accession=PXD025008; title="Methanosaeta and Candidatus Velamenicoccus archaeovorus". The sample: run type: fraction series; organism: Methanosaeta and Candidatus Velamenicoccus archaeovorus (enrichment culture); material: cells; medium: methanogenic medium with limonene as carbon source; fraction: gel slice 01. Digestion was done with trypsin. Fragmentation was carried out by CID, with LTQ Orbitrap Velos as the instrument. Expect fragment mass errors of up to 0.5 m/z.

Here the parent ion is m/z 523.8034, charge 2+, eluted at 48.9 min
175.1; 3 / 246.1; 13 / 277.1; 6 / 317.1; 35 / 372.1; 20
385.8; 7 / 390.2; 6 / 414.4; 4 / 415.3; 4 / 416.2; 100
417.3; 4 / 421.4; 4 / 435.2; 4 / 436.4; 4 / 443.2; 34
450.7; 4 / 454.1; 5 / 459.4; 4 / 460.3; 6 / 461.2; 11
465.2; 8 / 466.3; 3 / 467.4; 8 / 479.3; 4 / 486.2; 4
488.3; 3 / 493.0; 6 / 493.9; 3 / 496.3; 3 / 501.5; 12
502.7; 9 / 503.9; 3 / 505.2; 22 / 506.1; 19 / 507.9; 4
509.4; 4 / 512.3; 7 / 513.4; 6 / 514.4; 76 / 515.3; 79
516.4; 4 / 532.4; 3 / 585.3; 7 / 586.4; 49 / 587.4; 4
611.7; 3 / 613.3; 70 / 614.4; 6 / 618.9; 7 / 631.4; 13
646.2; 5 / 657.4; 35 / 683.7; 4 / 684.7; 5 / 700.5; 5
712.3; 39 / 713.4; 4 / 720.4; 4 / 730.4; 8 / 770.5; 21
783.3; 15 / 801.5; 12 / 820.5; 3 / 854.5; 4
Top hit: EFLAAVVAAR, probability 0.99
Mods: none | Chemical formula: C48H79N13O13 | Calculated monoisotopic mass: 1045.5920 Da | Precursor mass error: +0.2 ppm | Intensity explained: 66% | Bond coverage: 8 of 9 | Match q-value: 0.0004 | Order not shown by the fragments: E1-F2
Labelled peaks: 175.1: y1; 246.1: y2; 317.1: y3; 416.2: y4; 515.3: y5; 586.4: y6; 657.4: y7; 770.5: y8; 385.8: y8++; 277.1: b2; 390.2: b3; 461.2: b4; 631.4: b6; 730.4: b7; 801.5: b8; 372.1: b3-H2O; 443.2: b4-H2O; 613.3: b6-H2O; 712.3: b7-H2O; 854.5: b9-H2O; 417.3: y4 isotope; 516.4: y5 isotope; 587.4: y6 isotope; 614.4: b6-H2O isotope; 713.4: b7-H2O isotope